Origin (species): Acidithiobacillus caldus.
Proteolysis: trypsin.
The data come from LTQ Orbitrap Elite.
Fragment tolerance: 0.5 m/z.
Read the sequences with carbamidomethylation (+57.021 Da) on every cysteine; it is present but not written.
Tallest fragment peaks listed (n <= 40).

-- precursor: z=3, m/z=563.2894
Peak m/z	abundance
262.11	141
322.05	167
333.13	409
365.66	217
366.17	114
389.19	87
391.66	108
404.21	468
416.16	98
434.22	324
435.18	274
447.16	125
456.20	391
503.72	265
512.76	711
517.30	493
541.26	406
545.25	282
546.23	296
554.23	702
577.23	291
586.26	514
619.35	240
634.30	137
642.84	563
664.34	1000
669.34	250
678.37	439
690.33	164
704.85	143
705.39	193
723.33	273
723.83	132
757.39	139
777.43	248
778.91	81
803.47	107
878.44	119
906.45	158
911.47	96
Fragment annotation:
262.11 → y2
333.13 → y3
404.21 → y4
517.30 → y5
664.34 → y6
777.43 → y7
389.19 → y7^2
906.45 → y8
546.23 → y10^2
391.66 → b8^2
911.47 → b9
456.20 → b9^2
512.76 → b10^2
586.26 → b11^2
642.84 → b12^2
678.37 → b13^2
757.39 → b15^2
447.16 → b9-18^2
503.72 → b10-18^2
577.23 → b11-18^2
669.34 → b13-18^2
704.85 → b14-18^2
Plausible peptides:
- GRNPATGQEIM[Oxidation]IAASR | 99%
Modified residues: oxidation on M11; Chemical formula: C68H118N24O24S; Precursor mass error: -0.5 ppm; Matched intensity: 65%; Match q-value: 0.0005; Protein: DNA-binding protein HU (BAE27_06535, A0A1E7YVE8); Position in protein: 60-75; Organism: Acidithiobacillus caldus; Stretches of unproven order: G1-T6, G7-Q8